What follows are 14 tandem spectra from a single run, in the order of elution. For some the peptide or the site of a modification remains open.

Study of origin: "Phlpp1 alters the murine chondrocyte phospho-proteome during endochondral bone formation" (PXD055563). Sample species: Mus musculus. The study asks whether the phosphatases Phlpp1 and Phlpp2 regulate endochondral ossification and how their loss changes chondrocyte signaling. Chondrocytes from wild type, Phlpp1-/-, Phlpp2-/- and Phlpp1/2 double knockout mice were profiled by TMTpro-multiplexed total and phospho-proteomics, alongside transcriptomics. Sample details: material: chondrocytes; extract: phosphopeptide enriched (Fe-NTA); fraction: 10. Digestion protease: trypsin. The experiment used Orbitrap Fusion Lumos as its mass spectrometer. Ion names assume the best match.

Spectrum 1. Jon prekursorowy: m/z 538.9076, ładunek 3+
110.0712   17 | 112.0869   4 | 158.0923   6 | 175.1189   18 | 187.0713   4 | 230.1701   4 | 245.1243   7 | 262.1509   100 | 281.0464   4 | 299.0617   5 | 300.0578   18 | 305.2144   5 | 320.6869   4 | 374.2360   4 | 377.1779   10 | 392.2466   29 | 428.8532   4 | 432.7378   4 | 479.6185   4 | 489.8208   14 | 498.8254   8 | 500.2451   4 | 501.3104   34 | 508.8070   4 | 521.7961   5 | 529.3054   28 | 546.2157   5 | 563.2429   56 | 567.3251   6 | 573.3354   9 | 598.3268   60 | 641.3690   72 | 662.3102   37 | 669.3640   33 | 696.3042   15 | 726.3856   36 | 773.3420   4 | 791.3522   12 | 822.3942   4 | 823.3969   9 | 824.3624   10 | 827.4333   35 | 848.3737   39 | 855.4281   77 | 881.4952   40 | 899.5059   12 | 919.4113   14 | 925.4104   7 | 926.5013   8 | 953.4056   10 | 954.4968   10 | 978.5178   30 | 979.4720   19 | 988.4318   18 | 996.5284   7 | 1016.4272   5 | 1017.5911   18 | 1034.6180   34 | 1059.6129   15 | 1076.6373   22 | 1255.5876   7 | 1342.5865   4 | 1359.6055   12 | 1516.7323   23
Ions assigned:
y1	175.1189
y2	262.1509
y3	377.1779
y5	563.2429
y6	662.3102
y7	791.3522
y8	848.3737
y9	919.4113
b1	392.2466
b2	529.3054
b3	696.3042
b5	824.3624
b6	953.4056
y1-NH3	158.0923
y2-NH3	245.1243
y5-NH3	546.2157
y7-H2O	773.3420
y10-H3PO4	988.4318
b3-H3PO4	598.3268
b4-H3PO4	669.3640
b5-H3PO4	726.3856
b6-H3PO4	855.4281
b7-H3PO4	954.4968
b10-H3PO4	1255.5876
a2	501.3104
a6	925.4104
int. GE	187.0713
H immonium	110.0712
R-NH3 immonium	112.0869
whole tag	305.2144
Sequence: (tmtpro)-SHS(ph)AGEVGEDSR (0.99)

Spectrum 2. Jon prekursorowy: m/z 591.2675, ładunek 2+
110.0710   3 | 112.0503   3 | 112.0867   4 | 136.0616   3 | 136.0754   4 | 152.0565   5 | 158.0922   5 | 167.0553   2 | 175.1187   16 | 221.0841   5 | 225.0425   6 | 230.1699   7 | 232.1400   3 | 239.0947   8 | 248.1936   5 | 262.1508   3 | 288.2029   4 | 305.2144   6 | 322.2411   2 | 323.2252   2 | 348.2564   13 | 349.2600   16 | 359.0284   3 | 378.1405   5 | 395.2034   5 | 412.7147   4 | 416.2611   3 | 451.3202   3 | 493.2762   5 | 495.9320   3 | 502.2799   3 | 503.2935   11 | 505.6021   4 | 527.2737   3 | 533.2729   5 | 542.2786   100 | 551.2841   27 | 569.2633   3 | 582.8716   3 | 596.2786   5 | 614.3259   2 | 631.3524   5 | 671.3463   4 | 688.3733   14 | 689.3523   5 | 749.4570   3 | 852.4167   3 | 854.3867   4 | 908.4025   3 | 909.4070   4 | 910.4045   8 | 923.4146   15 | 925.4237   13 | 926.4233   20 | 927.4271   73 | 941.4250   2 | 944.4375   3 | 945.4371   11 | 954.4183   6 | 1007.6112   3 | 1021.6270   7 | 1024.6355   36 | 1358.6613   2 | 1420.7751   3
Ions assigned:
y1	175.1187
y2	232.1400
y3	395.2034
y6	596.2786
y1-NH3	158.0922
b6-H3PO4	689.3523
b7-H3PO4	852.4167
precursor-H3PO4++	542.2786
R-NH3 immonium	112.0867
Y immonium	136.0754
whole tag	305.2144
Sequence: (tmtpro)-GGS(ph)GGSYGR (0.90); else (tmtpro)-GGSGGS(ph)YGR (0.05)
The site of the modification is ambiguous.

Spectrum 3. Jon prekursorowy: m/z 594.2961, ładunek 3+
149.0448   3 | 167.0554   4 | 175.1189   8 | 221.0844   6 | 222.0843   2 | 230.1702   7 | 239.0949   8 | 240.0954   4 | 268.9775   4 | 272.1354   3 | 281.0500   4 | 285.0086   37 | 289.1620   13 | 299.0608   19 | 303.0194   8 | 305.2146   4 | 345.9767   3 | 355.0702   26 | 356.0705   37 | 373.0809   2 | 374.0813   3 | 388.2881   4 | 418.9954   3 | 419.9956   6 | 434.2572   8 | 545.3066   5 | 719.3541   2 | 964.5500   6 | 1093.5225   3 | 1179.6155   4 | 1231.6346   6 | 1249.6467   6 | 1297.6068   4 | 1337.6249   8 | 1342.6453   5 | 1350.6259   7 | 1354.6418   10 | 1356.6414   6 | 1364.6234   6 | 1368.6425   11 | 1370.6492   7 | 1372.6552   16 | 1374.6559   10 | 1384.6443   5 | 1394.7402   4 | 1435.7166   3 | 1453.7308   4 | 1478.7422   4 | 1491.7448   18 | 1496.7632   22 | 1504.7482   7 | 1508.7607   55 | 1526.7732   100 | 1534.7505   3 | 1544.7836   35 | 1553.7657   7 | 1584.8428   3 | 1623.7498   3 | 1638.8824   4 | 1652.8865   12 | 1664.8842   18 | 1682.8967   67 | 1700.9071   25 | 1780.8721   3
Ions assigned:
y1	175.1189
y2	289.1620
y5	964.5500
b1	434.2572
y2-NH3	272.1354
y8-H3PO4	1249.6467
b4-H3PO4	719.3541
b7-H3PO4	1394.7402
b8-H3PO4	1508.7607
precursor	1780.8721
whole tag	305.2146
Sequence: (tmtpro)-ESS(ph)ENK(tmtpro)ENR (0.50); else (tmtpro)-ES(ph)SENK(tmtpro)ENR (0.40)
The site of the modification is ambiguous.

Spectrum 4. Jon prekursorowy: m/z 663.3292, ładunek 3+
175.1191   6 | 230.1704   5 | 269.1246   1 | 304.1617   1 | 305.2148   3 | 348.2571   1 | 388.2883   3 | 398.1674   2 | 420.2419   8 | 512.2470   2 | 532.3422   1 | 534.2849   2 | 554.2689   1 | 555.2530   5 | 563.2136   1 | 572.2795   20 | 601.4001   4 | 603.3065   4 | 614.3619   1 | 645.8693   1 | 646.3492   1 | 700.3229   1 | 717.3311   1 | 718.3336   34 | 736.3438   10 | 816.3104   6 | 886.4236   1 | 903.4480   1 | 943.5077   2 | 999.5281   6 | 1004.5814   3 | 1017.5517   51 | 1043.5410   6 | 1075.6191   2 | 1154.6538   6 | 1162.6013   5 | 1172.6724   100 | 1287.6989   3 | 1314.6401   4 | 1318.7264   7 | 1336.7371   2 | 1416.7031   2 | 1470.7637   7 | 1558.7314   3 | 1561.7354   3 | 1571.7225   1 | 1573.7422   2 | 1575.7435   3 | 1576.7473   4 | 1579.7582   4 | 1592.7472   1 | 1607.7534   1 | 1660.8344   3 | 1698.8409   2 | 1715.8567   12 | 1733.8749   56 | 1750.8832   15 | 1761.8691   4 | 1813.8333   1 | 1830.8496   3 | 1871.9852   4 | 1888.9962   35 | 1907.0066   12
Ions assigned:
y1	175.1191
y2	304.1617
y5	572.2795
y6	1004.5814
y7	1075.6191
y8	1172.6724
y9	1287.6989
b1	420.2419
b2	534.2849
b4	816.3104
b7	1416.7031
y5-H2O	554.2689
y5-NH3	555.2530
y8-H2O	1154.6538
y11-H3PO4	1470.7637
b3-H3PO4	603.3065
b4-H3PO4	718.3336
b6-H3PO4	886.4236
b7-H3PO4	1318.7264
int. PGN	269.1246
int. PGNE	398.1674
int. PAK(tmtpro)	601.4001
whole tag	305.2148
Sequence: (tmtpro)-DNS(ph)DPAK(tmtpro)PGNER (0.99)

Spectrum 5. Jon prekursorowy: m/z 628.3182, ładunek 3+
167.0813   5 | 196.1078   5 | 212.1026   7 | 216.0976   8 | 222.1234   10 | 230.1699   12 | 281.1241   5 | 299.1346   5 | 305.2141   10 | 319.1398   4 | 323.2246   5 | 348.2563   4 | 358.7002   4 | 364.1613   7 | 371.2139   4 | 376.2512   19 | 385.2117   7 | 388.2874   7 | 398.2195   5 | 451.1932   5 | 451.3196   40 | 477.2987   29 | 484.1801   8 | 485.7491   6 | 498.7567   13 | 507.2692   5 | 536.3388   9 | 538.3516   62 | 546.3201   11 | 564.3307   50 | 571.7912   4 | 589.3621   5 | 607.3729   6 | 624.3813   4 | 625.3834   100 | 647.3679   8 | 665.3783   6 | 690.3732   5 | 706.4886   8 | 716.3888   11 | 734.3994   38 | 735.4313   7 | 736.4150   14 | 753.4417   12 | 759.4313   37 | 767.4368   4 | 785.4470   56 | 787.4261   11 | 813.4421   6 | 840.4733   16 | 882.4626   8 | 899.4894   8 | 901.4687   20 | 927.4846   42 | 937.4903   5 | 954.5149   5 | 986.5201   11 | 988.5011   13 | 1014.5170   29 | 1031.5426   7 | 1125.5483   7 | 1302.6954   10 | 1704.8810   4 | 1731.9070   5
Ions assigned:
y1	451.3196
y2	538.3516
y3	625.3834
y4	753.4417
y5	840.4733
y6	954.5149
b1	376.2512
b2	477.2987
b3	564.3307
b4	665.3783
y3-H2O	607.3729
y4-H2O	735.4313
y4-NH3	736.4150
y6-NH3	937.4903
b3-H2O	546.3201
b4-H2O	647.3679
b5-H3PO4	734.3994
a1	348.2563
a3	536.3388
int. PN	212.1026
int. SQ	216.0976
int. PNS-H2O	281.1241
int. PNS	299.1346
whole tag	305.2141
Sequence: (tmtpro)-ATSTS(ph)PNSQSSK(tmtpro) (0.98)

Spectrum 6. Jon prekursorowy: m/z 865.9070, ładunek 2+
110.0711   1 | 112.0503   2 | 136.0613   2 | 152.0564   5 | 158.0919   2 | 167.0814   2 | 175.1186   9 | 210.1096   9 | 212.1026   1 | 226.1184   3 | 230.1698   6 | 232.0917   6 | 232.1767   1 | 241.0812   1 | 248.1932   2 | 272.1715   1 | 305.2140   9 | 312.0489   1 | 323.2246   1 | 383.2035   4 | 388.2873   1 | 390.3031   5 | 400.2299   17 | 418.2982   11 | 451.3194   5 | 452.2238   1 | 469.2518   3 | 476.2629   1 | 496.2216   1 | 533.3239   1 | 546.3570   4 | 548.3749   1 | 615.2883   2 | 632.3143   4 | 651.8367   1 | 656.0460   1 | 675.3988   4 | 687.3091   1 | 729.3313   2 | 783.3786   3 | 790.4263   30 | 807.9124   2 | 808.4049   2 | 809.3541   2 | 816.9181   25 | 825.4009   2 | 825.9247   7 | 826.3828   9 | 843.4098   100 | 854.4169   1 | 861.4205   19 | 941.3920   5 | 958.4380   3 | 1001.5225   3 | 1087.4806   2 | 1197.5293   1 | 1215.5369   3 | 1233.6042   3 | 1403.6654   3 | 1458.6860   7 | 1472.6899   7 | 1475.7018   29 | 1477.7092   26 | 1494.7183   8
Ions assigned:
y1	175.1186
y3	400.2299
y7	941.3920
b1	418.2982
b2	546.3570
b3	675.3988
b4	790.4263
b6	1001.5225
y1-NH3	158.0919
y3-NH3	383.2035
y4-H3PO4	469.2518
y5-H3PO4	632.3143
y7-H3PO4	843.4098
y8-H3PO4	958.4380
y9-H3PO4	1087.4806
y10-H3PO4	1215.5369
b8-H3PO4	1233.6042
a1	390.3031
precursor-H3PO4++	816.9181
int. PN	212.1026
int. PQ	226.1184
whole tag	305.2140
Sequence: (tmtpro)-LQEDPNYS(ph)PQR (0.99)

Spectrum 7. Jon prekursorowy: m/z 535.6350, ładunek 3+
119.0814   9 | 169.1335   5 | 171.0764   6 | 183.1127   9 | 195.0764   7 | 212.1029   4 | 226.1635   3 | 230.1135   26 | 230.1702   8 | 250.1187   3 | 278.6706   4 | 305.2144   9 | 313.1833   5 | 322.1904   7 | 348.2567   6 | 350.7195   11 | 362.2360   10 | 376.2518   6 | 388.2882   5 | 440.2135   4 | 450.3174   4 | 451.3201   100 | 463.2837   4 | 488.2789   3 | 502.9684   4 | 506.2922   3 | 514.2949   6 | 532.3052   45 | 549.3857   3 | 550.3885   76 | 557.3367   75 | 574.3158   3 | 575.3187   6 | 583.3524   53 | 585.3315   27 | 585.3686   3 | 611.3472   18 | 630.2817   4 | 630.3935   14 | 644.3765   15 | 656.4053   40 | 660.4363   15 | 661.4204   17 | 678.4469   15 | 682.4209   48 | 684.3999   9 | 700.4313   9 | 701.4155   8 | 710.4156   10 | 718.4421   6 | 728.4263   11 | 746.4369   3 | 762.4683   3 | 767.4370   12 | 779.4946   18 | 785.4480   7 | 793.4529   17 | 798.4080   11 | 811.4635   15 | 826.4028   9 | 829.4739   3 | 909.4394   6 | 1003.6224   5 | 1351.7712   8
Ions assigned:
y1	451.3201
y1++	226.1635
y2	550.3885
y3	678.4469
y4	779.4946
b1	362.2360
b2	463.2837
b3	630.2817
b5	826.4028
y3-H2O	660.4363
y3-NH3	661.4204
y4-NH3	762.4683
b3-H3PO4	532.3052
b5-H3PO4	728.4263
b6-H3PO4	829.4739
b6-H2O	909.4394
a5	798.4080
whole tag	305.2144
Sequence: (tmtpro)-GTS(ph)PVTQVK(tmtpro) (0.99)

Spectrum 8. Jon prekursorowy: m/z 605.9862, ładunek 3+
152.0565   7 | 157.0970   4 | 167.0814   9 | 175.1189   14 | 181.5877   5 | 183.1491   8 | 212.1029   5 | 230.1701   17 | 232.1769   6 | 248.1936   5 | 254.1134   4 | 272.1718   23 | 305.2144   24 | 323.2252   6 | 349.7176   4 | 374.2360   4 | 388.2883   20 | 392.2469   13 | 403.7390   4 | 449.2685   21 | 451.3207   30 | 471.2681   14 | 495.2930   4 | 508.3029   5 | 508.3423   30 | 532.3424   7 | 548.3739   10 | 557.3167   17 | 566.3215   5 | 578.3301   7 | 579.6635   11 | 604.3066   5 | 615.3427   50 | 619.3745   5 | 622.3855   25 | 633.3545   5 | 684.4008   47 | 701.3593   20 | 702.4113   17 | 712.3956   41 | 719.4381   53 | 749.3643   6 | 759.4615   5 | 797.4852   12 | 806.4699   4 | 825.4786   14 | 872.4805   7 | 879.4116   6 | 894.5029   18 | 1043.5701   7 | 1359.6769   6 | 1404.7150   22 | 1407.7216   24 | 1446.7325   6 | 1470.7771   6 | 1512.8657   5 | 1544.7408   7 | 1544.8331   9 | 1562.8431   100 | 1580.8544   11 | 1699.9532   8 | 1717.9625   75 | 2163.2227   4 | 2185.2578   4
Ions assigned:
y1	451.3207
y2	508.3423
y3	622.3855
y4	719.4381
y5	806.4699
y5++	403.7390
b1	392.2469
b2	449.2685
y4-NH3	702.4113
b4-H3PO4	615.3427
b5-H3PO4	712.3956
b6-H3PO4	825.4786
whole tag	305.2144
Sequence: (tmtpro)-SGPS(ph)PLSSPNGK(tmtpro) (0.80); else (tmtpro)-SGPSPLS(ph)SPNGK(tmtpro) (0.20)
The site of the modification is ambiguous.

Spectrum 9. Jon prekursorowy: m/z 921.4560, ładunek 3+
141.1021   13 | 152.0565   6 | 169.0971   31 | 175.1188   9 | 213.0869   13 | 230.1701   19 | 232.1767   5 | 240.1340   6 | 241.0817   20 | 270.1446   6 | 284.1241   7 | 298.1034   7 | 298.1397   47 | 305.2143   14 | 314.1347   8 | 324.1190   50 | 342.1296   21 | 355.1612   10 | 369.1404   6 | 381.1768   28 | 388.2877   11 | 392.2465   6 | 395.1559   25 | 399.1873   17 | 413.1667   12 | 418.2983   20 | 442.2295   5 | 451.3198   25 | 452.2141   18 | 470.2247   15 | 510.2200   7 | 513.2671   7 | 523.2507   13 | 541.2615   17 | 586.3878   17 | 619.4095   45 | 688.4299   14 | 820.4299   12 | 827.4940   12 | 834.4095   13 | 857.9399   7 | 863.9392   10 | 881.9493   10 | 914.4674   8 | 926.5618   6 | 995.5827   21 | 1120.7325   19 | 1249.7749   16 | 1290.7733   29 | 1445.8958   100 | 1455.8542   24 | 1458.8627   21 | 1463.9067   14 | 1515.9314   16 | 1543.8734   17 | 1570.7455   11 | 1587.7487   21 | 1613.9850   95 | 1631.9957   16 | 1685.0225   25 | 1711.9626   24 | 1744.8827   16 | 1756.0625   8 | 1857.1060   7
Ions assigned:
y1	451.3198
y3	619.4095
y8	1543.8734
y10	1711.9626
y4-H3PO4	688.4299
y5-H3PO4	1120.7325
y6-H3PO4	1249.7749
y8-H3PO4	1445.8958
y10-H3PO4	1613.9850
y11-H3PO4	1685.0225
y12-H3PO4	1756.0625
y13-H3PO4	1857.1060
b2-H3PO4	241.0817
b3-H3PO4	342.1296
b4-H3PO4	413.1667
b5-H3PO4	510.2200
int. APA	240.1340
int. TAP	270.1446
int. PAE	298.1397
int. ETAP	399.1873
int. PAETA	470.2247
int. PAETAA	541.2615
int. PAPVEK(tmtpro)	926.5618
whole tag	305.2143
Sequence: (ac)-S(ph)ETAPAETAAPAPVEK(tmtpro)S(ph)PAK(tmtpro) (0.60); else (ac)-SET(ph)APAETAAPAPVEK(tmtpro)S(ph)PAK(tmtpro) (0.40)
The site of the modification is ambiguous.

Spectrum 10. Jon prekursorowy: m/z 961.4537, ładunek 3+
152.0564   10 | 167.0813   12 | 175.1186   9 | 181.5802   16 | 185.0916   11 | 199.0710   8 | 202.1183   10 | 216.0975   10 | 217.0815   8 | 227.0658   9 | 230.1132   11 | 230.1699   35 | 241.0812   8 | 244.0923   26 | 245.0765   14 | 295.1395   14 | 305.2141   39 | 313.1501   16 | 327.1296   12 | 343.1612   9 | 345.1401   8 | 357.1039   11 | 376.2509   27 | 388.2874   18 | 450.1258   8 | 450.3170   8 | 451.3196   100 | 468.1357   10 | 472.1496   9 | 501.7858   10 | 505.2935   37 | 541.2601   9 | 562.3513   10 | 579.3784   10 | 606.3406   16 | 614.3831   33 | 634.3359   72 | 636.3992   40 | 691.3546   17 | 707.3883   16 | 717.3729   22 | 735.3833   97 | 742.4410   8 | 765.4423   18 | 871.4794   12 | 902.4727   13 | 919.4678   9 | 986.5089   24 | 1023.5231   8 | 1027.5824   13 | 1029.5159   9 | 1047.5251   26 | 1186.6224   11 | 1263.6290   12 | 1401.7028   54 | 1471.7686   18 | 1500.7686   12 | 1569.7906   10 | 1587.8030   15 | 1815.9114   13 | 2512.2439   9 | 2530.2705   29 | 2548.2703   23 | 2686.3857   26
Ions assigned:
y1	451.3196
y2	614.3831
y3	742.4410
y4	871.4794
y5	986.5089
y7	1186.6224
b7-H3PO4++	501.7858
int. GAS	216.0975
whole tag	305.2141
Sequence: (tmtpro)-RTGSNIS(ph)GASS(ph)DVSLDEQYK(tmtpro) (0.35); else (tmtpro)-RTGSNIS(ph)GAS(ph)SDVSLDEQYK(tmtpro) (0.30); else (tmtpro)-RTGS(ph)NISGASS(ph)DVSLDEQYK(tmtpro) (0.10); else (tmtpro)-RTGS(ph)NISGAS(ph)SDVSLDEQYK(tmtpro) (0.10)
The site of the modification is ambiguous.

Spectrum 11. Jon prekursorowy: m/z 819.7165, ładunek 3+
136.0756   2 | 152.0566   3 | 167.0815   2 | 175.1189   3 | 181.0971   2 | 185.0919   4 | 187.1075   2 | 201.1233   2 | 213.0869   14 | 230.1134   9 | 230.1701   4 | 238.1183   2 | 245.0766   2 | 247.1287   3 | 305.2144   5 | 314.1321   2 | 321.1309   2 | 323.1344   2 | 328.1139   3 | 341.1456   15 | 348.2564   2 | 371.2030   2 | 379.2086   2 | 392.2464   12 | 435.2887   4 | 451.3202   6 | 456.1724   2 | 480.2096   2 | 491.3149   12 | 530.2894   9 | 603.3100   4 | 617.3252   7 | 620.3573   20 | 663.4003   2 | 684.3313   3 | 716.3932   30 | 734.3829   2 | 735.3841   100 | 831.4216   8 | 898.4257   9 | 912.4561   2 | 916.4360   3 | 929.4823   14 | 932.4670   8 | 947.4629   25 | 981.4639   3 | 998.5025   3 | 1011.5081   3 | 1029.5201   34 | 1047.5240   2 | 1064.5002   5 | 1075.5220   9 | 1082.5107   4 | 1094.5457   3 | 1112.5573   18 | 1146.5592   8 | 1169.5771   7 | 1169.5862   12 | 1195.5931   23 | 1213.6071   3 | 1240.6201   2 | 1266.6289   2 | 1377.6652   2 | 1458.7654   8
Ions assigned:
y2	247.1287
y5	617.3252
y6	716.3932
y7	831.4216
y8	932.4670
y9	1029.5201
b1	392.2464
b2	491.3149
b3	620.3573
b4	735.3841
b6	947.4629
b7	1075.5220
b8	1146.5592
y9-H2O	1011.5081
y10-H3PO4	1112.5573
y11-H3PO4	1213.6071
a7	1047.5240
int. DP-CO	185.0919
int. DP	213.0869
int. ED	245.0766
int. PTD	314.1321
int. DPD	328.1139
int. PDQ	341.1456
int. DVR	371.2030
int. DPDQ	456.1724
int. PTDVRD	684.3313
whole tag	305.2144
Sequence: (tmtpro)-SVEDPDQATT(ph)PTDVRDVDL (0.95)

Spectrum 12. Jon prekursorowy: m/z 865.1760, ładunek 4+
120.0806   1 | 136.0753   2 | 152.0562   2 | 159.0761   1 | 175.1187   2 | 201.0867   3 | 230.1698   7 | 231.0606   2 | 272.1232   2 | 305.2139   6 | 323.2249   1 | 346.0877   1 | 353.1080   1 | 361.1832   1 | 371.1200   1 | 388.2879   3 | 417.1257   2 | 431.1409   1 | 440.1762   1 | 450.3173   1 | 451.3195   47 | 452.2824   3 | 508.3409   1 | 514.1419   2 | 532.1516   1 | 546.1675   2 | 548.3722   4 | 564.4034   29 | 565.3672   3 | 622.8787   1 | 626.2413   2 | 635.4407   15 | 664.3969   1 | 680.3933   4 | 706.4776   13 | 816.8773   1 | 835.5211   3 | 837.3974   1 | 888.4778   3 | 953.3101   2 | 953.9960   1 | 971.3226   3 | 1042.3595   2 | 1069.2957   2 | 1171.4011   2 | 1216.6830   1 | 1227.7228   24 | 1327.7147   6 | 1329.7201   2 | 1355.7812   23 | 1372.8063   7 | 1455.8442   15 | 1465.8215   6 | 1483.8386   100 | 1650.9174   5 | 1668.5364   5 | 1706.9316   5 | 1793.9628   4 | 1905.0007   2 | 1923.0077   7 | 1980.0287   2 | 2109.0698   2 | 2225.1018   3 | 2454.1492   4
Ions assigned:
y1	451.3195
y2	564.4034
y3	635.4407
y4	706.4776
y5	835.5211
b1	452.2824
b2	565.3672
b3	680.3933
b5	1227.7228
b6	1355.7812
b7	1483.8386
b7-H2O	1465.8215
b10-H3PO4	1706.9316
b11-H3PO4	1793.9628
b12-H3PO4	1923.0077
b13-H3PO4	1980.0287
b14-H3PO4	2109.0698
b17-H3PO4	2454.1492
a7	1455.8442
int. AE	201.0867
int. DD	231.0606
int. AEA	272.1232
int. DDD	346.0877
int. GEDD	417.1257
int. EGED	431.1409
F immonium	120.0806
whole tag	305.2139
Sequence: (tmtpro)-FIDK(tmtpro)DQQPS(ph)GSEGEDDDAEAALK(tmtpro) (0.70); else (tmtpro)-FIDK(tmtpro)DQQPSGS(ph)EGEDDDAEAALK(tmtpro) (0.30)
The site of the modification is ambiguous.

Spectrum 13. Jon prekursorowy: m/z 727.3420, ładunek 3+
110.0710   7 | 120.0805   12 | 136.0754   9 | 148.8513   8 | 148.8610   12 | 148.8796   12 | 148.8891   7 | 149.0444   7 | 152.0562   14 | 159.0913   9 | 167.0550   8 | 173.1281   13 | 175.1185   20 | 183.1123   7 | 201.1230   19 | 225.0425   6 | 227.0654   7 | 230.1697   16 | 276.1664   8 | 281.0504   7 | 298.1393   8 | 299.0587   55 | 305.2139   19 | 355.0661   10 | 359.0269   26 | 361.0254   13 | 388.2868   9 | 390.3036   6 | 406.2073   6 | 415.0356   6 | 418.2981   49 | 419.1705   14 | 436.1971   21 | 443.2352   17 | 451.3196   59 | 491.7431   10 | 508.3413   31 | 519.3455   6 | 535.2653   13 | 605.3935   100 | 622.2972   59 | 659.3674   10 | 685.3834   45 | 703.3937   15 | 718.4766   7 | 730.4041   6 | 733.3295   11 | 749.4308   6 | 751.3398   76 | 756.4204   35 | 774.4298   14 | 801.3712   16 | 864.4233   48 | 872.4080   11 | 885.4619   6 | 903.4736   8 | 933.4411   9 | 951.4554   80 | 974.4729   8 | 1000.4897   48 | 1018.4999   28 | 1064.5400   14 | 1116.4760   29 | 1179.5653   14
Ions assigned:
y1	175.1185
y2	276.1664
y3	436.1971
y4	535.2653
y5	622.2972
y6	751.3398
y7	864.4233
y8	951.4554
y9	1064.5400
y10	1179.5653
b1	418.2981
b2	519.3455
b4	801.3712
b5	872.4080
b7	1116.4760
y3-NH3	419.1705
y6-H2O	733.3295
y8-H2O	933.4411
b4-H3PO4	703.3937
b5-H3PO4	774.4298
b6-H3PO4	903.4736
b7-H3PO4	1018.4999
a1	390.3036
int. LS-CO	173.1281
int. LS-H2O	183.1123
int. LS	201.1230
whole tag	305.2139
Sequence: (tmtpro)-LTS(ph)DAEDLSLESVC(cam)TR (0.98)

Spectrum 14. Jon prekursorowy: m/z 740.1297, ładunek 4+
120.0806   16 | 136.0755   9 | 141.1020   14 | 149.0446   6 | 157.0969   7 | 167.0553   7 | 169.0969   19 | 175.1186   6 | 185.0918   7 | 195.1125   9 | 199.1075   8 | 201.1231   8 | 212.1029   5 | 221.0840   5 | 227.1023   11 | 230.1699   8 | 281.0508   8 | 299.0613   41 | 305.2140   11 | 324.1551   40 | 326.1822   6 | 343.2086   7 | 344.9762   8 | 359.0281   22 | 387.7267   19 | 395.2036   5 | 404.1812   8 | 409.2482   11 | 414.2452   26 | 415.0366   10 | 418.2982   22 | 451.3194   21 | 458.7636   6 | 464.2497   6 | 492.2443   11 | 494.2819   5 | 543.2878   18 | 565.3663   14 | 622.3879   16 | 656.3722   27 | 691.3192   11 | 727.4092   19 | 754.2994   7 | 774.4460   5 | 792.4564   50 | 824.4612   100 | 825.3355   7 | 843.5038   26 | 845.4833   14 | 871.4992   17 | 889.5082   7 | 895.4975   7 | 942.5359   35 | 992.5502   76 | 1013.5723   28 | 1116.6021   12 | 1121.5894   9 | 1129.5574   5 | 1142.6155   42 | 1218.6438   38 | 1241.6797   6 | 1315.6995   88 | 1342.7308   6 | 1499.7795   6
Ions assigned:
y1	175.1186
y3	343.2086
y4	414.2452
y5	543.2878
y6	656.3722
y7	727.4092
y8	824.4612
y9	895.4975
y10	992.5502
y11	1121.5894
y12	1218.6438
y13	1315.6995
y15	1499.7795
b1	418.2982
b2	565.3663
b3	622.3879
b8	1129.5574
y3-NH3	326.1822
b5-H3PO4	792.4564
b6-H3PO4	889.5082
int. PA-CO	141.1020
int. PS-CO	157.0969
int. PA	169.0969
int. PS	185.0918
int. PP	195.1125
int. TP	199.1075
int. VT	201.1231
int. PE	227.1023
int. PPE	324.1551
int. PPEPA	492.2443
F immonium	120.0806
whole tag	305.2140
Sequence: (tmtpro)-LFGTS(ph)PAAEVTPSPPEPAPALEAPAR (0.65); else (tmtpro)-LFGT(ph)SPAAEVTPSPPEPAPALEAPAR (0.35)
The site of the modification is ambiguous.